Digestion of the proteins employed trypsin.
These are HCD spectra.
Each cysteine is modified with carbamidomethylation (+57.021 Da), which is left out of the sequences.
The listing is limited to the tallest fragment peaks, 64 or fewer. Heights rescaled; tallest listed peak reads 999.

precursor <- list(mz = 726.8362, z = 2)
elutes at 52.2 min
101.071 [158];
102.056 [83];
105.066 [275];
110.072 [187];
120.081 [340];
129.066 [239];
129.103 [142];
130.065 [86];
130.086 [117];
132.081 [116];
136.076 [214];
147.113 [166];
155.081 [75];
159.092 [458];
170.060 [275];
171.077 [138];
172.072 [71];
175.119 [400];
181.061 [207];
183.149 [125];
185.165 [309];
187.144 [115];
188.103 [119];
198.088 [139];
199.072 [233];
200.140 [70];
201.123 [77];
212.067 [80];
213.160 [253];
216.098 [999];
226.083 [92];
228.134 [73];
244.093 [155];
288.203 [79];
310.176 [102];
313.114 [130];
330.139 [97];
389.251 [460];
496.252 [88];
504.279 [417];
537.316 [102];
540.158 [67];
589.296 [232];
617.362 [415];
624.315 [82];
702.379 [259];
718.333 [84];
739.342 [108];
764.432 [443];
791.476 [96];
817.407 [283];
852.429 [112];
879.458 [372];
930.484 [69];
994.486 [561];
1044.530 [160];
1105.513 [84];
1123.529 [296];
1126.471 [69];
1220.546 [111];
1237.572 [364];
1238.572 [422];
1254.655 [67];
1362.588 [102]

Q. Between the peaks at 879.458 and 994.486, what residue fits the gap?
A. The gap comes to 115.028. The residue that fits is aspartate (D), residue mass 115.027.

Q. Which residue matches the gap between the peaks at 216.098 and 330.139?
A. The residue matching the gap of 114.041 is asparagine (N), residue mass 114.043.

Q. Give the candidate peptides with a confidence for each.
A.
#1 TNNEDDFLDTLR	confident, 99%

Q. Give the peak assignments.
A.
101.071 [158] [?];
102.056 [83] [imm(E)];
105.066 [275] [?];
110.072 [187] [?];
120.081 [340] [imm(F)];
129.066 [239] [?];
129.103 [142] [?];
130.065 [86] [?];
130.086 [117] [?];
132.081 [116] [?];
136.076 [214] [?];
147.113 [166] [?];
155.081 [75] [?];
159.092 [458] [?];
170.060 [275] [?];
171.077 [138] [?];
172.072 [71] [?];
175.119 [400] [y1];
181.061 [207] [?];
183.149 [125] [?];
185.165 [309] [?];
187.144 [115] [?];
188.103 [119] [a2];
198.088 [139] [b2-H2O];
199.072 [233] [b2-NH3];
200.140 [70] [?];
201.123 [77] [?];
212.067 [80] [?];
213.160 [253] [?];
216.098 [999] [b2];
226.083 [92] [int NE-H2O];
228.134 [73] [?];
244.093 [155] [int NE];
288.203 [79] [y2];
310.176 [102] [?];
313.114 [130] [b3-NH3];
330.139 [97] [b3];
389.251 [460] [y3];
496.252 [88] [?];
504.279 [417] [y4];
537.316 [102] [?];
540.158 [67] [?];
589.296 [232] [?];
617.362 [415] [y5];
624.315 [82] [?];
702.379 [259] [?];
718.333 [84] [?];
739.342 [108] [?];
764.432 [443] [y6];
791.476 [96] [?];
817.407 [283] [?];
852.429 [112] [?];
879.458 [372] [y7];
930.484 [69] [?];
994.486 [561] [y8];
1044.530 [160] [?];
1105.513 [84] [y9-H2O];
1123.529 [296] [y9];
1126.471 [69] [?];
1220.546 [111] [y10-NH3];
1237.572 [364] [y10];
1238.572 [422] [y10 M+1];
1254.655 [67] [?];
1362.588 [102] [?]

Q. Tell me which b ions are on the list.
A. b2 and b3.